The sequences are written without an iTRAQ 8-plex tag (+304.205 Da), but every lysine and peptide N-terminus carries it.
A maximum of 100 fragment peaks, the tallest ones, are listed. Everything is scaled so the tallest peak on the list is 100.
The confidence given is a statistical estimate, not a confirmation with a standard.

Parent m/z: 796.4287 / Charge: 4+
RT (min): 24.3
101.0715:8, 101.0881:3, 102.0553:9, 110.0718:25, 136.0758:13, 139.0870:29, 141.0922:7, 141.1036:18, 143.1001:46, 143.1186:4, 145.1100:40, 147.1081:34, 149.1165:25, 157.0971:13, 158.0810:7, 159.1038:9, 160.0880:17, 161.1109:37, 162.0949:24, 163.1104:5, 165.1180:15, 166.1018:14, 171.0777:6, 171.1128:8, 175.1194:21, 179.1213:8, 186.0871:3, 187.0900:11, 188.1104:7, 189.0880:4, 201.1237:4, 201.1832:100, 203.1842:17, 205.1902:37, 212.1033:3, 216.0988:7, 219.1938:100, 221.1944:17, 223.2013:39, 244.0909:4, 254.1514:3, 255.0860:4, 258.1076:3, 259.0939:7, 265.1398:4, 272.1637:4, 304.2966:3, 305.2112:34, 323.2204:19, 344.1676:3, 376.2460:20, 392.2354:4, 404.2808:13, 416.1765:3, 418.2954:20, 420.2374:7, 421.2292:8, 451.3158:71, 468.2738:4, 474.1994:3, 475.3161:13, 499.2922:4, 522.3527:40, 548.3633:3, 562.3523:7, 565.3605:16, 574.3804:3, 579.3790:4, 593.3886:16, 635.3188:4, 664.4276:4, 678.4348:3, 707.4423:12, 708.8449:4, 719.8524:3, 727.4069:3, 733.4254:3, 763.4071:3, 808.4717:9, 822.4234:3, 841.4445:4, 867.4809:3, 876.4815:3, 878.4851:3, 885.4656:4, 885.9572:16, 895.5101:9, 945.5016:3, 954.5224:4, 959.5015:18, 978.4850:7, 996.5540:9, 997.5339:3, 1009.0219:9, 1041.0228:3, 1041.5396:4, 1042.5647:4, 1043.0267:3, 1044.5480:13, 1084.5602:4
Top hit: AVSTGKMDENEFVAVTSTNAAK (0.99)
Modifications: only the fixed ones
Molecular formula: C116[13C]21H228N35[15N]3O45S
Theoretical neutral mass: 3181.7057 Da
Intensity explained: 23%
Measured neutral mass: 3181.686 Da
Residues whose order the peaks leave open: T4-E11
Peak identities: Imm-E at 102.0553 | intact tag at 305.2112 | b1 at 376.2460 | y1 at 451.3158 | b2 at 475.3161 | y2 at 522.3527 | b3 at 562.3523 | y3 at 593.3886 | y4 at 707.4423 | y5 at 808.4717 | y6-NH3 at 878.4851 | b11 2+ at 885.9572 | y6 at 895.5101 | b12 2+ at 959.5015 | y7 at 996.5540 | b13 2+ at 1009.0219 | b14 2+ at 1044.5480

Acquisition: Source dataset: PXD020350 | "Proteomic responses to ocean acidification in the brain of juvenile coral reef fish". The sample under study is from Acanthochromis polyacanthus. The sample: material: whole brain; time: juvenile, 5 weeks old; extract: protein, tryptic peptides, SCX fractionated; mixed channels: control and elevated CO2 (short-term, long-term, inter-generational) for sensitive and tolerant parental phenotypes. Digestion of the proteins employed trypsin. Which instrument? Q Exactive HF.